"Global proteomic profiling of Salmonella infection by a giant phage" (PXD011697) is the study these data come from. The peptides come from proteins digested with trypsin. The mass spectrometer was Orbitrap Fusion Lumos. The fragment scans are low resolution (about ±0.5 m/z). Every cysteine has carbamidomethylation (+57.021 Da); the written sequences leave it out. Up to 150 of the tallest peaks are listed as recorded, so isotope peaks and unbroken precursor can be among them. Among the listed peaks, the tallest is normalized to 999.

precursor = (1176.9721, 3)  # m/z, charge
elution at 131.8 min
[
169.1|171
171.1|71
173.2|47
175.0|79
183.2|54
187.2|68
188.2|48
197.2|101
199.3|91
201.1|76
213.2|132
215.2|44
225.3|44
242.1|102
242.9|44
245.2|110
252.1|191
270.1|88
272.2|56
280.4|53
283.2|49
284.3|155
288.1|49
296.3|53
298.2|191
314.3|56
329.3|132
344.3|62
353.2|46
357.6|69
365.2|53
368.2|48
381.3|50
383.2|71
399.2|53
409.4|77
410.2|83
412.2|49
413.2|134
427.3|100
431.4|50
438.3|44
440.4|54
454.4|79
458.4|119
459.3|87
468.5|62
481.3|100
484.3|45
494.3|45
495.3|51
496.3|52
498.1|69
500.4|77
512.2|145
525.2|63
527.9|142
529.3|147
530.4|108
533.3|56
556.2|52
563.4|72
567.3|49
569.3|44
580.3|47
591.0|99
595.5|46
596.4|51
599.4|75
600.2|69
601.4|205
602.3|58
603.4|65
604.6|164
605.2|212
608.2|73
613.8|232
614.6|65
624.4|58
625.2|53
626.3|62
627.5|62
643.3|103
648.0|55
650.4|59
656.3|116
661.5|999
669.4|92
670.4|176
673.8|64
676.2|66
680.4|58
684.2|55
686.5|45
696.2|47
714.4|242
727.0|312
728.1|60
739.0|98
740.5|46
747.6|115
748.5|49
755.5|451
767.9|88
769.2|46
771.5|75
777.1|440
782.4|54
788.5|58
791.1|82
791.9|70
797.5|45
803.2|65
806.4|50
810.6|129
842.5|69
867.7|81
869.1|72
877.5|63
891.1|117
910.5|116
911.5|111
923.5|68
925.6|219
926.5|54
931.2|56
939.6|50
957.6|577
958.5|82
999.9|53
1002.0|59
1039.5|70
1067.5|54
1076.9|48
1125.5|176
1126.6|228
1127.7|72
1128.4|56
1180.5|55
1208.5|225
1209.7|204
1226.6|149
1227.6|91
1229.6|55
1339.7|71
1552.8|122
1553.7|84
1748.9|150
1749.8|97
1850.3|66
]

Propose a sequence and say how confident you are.
FPVSVALGADPATILGAVTPVPDTLSEYAFAGLLR
Assignment confidence: secure

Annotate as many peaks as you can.
175.0 is y1, 288.1 is y2, 458.4 is y4, 529.3 is y5, 747.6 is y7, 910.5 is y8, 1039.5 is y9, 1126.6 is y10, 1552.8 is y14, 777.1 is y14^2, 1748.9 is y16, 925.6 is y17^2, 245.2 is b2, 344.3 is b3, 601.4 is b6, 714.4 is b7, 771.5 is b8, 842.5 is b9, 957.6 is b10, 1125.5 is b12, 1226.6 is b13, 613.8 is b13^2, 1339.7 is b14, 727.0 is b15^2, 755.5 is b16^2, 791.1 is b17^2, 891.1 is b19^2, 270.1 is y2-18, 383.2 is y3-18, 413.2 is b4-18, 1208.5 is b13-18, 661.5 is b14-18^2, 602.3 is b6 isotope, 748.5 is y7 isotope, 958.5 is b10 isotope, 1127.7 is y10 isotope, 1209.7 is b13-18 isotope, 1227.6 is b13 isotope, 1553.7 is y14 isotope, 1749.8 is y16 isotope